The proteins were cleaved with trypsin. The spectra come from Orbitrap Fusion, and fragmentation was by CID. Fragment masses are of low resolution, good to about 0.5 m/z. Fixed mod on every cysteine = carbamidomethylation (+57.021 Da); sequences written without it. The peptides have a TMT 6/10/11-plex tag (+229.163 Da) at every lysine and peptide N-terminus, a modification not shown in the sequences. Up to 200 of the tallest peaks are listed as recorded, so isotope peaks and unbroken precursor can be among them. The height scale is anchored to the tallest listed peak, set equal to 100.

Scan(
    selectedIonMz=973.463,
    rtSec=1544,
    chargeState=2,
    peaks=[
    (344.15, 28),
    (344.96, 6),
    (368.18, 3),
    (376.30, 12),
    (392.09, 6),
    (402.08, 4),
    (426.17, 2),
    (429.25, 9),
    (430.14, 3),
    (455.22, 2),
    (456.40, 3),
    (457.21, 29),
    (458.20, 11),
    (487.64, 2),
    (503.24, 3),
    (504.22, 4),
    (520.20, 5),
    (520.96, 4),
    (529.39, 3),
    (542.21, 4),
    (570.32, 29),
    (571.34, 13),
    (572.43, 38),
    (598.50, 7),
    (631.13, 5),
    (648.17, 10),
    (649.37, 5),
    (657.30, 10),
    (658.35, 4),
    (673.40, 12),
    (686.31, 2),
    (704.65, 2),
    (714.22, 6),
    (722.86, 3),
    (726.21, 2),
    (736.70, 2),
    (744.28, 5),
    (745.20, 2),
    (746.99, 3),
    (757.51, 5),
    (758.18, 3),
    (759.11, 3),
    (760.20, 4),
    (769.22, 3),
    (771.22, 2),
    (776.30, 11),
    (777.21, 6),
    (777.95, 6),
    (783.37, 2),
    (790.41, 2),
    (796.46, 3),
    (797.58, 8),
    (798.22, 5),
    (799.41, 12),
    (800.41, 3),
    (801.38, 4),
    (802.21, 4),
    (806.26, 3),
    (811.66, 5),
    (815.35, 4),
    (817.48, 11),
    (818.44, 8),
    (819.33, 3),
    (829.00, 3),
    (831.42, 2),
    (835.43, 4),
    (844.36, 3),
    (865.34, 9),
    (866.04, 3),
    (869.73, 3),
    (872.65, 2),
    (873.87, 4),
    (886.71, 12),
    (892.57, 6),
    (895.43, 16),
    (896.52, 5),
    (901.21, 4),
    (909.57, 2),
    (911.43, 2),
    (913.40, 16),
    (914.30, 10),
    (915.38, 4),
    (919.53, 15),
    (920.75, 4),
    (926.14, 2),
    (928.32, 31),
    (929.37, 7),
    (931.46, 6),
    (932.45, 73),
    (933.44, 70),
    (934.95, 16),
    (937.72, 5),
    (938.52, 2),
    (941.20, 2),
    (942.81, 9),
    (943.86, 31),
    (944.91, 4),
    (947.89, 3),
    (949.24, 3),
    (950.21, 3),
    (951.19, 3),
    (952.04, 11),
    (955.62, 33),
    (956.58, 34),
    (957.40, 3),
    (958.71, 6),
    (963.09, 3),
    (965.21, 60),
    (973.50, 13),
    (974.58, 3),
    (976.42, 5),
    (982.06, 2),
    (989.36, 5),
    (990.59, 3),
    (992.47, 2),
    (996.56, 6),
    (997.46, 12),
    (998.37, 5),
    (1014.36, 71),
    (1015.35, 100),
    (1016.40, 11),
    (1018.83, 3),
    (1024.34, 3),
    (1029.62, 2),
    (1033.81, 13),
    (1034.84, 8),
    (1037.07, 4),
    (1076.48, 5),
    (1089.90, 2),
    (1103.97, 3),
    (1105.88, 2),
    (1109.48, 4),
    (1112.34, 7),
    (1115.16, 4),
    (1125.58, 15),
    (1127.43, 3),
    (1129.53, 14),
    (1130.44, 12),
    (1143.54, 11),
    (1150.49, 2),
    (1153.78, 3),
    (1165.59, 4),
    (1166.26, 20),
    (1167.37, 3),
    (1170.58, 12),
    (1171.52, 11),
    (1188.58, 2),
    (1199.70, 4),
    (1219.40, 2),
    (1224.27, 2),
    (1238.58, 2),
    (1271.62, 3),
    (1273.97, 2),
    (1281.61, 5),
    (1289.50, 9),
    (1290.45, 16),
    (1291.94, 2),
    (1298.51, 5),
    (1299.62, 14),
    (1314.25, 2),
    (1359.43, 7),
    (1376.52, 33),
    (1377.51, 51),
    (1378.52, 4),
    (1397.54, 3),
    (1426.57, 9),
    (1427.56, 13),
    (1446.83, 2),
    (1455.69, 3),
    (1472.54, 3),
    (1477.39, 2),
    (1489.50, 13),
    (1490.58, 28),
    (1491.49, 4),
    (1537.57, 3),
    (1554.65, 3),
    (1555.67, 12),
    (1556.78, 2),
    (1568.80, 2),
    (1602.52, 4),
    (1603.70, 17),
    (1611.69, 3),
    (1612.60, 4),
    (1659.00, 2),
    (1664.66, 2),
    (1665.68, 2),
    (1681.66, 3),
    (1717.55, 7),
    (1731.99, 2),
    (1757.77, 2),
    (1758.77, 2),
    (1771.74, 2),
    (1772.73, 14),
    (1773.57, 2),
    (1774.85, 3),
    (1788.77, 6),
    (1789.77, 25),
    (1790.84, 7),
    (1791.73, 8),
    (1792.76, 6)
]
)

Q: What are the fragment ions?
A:
ion	m/z
y_3	392.09
y_4	520.20
y_5	648.17
y_6	776.30
y_7	913.40
y_8	1014.36
y_9	1129.53
y_10	1289.50
y_11	1376.52
y_12	1489.50
b_1	344.15
b_2	457.21
b_3	570.32
b_4	657.30
b_5	817.48
b_6	932.45
b_8	1170.58
b_9	1298.51
b_10	1426.57
b_11	1554.65
b_12	1611.69
b_13	1771.74
y_8-NH3	997.46
y_11-NH3	1359.43
y_12-NH3	1472.54
b_5-H2O	799.41
b_9-NH3	1281.61
a_2	429.25
precursor-NH3++	965.21
b_2 M+1	458.20
b_3 M+1	571.34
y_5 M+1	649.37
b_4 M+1	658.35
y_6 M+1	777.21
y_7 M+1	914.30
y_8-NH3 M+1	998.37
y_9 M+1	1130.44
b_8 M+1	1171.52
b_12 M+1	1612.60

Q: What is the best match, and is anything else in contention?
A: NLLSCDTHQQQGCR
Confidence: secure, 99%

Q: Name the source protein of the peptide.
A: Tubulointerstitial nephritis antigen-like (TINAGL1, Q9GZM7), residues 258 to 271.

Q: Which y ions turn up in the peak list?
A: y3, y4, y5, y6, y7, y8, y9, y10, y11 and y12.

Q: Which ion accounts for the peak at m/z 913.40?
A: The peak at m/z 913.40 belongs to y_7, i.e. the last 7 residues (HQQQGCR), charge 1+.

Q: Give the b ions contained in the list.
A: b1, b2, b3, b4, b5, b6, b8, b9, b10, b11, b12 and b13.